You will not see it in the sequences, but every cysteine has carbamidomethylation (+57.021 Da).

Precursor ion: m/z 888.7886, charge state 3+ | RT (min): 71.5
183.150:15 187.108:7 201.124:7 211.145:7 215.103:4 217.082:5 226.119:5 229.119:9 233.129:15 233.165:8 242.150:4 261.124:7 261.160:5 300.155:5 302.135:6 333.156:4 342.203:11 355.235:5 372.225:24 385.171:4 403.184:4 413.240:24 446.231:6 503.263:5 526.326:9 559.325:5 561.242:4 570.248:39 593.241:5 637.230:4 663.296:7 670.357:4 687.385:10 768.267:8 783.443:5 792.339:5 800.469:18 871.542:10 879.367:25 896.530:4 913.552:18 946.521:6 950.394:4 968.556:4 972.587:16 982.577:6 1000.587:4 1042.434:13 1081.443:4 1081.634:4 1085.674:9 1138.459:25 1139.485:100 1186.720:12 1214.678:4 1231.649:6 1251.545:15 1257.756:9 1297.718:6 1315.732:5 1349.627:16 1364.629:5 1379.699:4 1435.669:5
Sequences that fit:
1. LFGQLQLISVDTPLPYSECMPQK [firm]
PTMs: only the fixed ones | Calculated monoisotopic mass: 2663.3339 Da | Precursor error: +3.8 ppm | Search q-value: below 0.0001 | Source protein: ATP-grasp domain-containing protein (GPY51_02715, A0A6L9JJH0) | Species: Photorhabdus laumondii | Residues the ladder does not order: L1-F2, G3-L5, V10-D11, P13-L14, P21-K23
Identified fragments: internal PL-28 at 183.15 | internal SV at 187.11 | internal IS at 201.12 | internal PL at 211.15 | internal VD at 215.10 | internal DT at 217.08 | internal PQ at 226.12 | internal PY-28 at 233.13 | a2 at 233.17 | internal QL at 242.15 | internal PY at 261.12 | b2 at 261.16 | internal SVD at 302.14 | internal FGQ at 333.16 | internal LQL at 355.24 | y3 at 372.23 | internal SVDT at 403.18 | y4 at 503.26 | b5 at 559.33 | y9-18^2+ at 561.24 | y9^2+ at 570.25 | internal PYSEC at 637.23 | y5 at 663.30 | b6-17 at 670.36 | b6 at 687.39 | internal PYSECM at 768.27 | b7-17 at 783.44 | y6 at 792.34 | b7 at 800.47 | y7 at 879.37 | b8-17 at 896.53 | b8 at 913.55 | a9 at 972.59 | b9-18 at 982.58 | b9 at 1000.59 | y8 at 1042.43 | b10-18 at 1081.63 | y9 at 1139.49 | b11 at 1214.68 | b12-18 at 1297.72 | b12 at 1315.73 | y11 at 1349.63
Further peaks fit a co-eluting peptide: DIIAILGMDELSEDDK, 2+, precursor 888.93. Ions: b2 at 229.12 | b3 at 342.20 | b4 at 413.24 | b5 at 526.33 | y5 at 593.24 | y8 at 950.39 | y9 at 1081.44 | y10 at 1138.46 | y11 at 1251.55 | y12 at 1364.63 | y13 at 1435.67

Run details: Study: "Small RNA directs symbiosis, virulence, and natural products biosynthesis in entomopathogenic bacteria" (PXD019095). The biological source of the sample is Photorhabdus laumondii. Digested with trypsin. The instrument in this experiment was Q Exactive.